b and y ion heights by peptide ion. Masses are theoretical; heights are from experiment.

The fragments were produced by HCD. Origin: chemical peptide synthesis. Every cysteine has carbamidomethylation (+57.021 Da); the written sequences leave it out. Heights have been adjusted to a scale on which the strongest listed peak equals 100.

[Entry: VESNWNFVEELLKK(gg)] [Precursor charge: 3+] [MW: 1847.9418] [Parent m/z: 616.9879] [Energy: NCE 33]
mz, I, ion
229.118, 50, b2
261.156, 33, y1
316.150, 5, b3
389.251, 68, y2
430.193, 10, b4
486.790, 2, y7^2
502.335, 50, y3
615.419, 31, y4
616.273, 12, b5
710.385, 3, y10^2
730.315, 34, b6
744.461, 44, y5
810.923, 2, y12^2
873.504, 100, y6
877.384, 30, b7
972.572, 40, y7
976.452, 3, b8
1105.495, 2, b9
1119.641, 17, y8
1233.684, 11, y9
1419.763, 2, y10
$$$$

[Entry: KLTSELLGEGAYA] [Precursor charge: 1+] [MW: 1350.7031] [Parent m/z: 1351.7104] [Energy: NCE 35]
mz, I, ion
242.186, 20, b2
253.118, 8, y2
343.234, 22, b3
430.266, 9, b4
559.309, 51, b5
567.241, 5, y6
672.393, 100, b6
680.325, 8, y7
785.477, 95, b7
793.409, 4, y8
842.498, 30, b8
971.541, 45, b9
1028.562, 20, b10
1099.599, 39, b11
1262.663, 17, b12
$$$$

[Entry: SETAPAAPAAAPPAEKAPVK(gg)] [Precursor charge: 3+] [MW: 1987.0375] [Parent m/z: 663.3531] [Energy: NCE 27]
mz, I, ion
217.082, 25, b2
261.156, 10, y1
318.130, 19, b3
389.167, 6, b4
457.277, 11, y3
477.274, 8, y8^2
525.801, 100, y9^2
528.314, 4, y4
561.319, 7, y10^2
628.294, 10, b7
680.883, 24, y13^2
716.401, 9, y14^2
785.452, 5, y6
800.446, 73, y16^2
835.965, 12, y17^2
867.421, 7, b10
886.489, 8, y18^2
938.458, 12, b11
953.541, 29, y8
1050.594, 64, y9
1121.631, 8, y10
1360.758, 6, y13
$$$$

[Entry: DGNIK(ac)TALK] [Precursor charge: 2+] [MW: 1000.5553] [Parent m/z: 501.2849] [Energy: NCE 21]
mz, I, ion
147.113, 24, y1
173.056, 9, b2
260.197, 12, y2
287.099, 50, b3
331.234, 11, y3
358.239, 5, y6^2
400.183, 18, b4
415.261, 23, y7^2
432.282, 38, y4
443.771, 6, y8^2
570.288, 7, b5
602.387, 100, y5
671.336, 2, b6
715.471, 31, y6
742.373, 3, b7
829.514, 6, y7
855.457, 5, b8
$$$$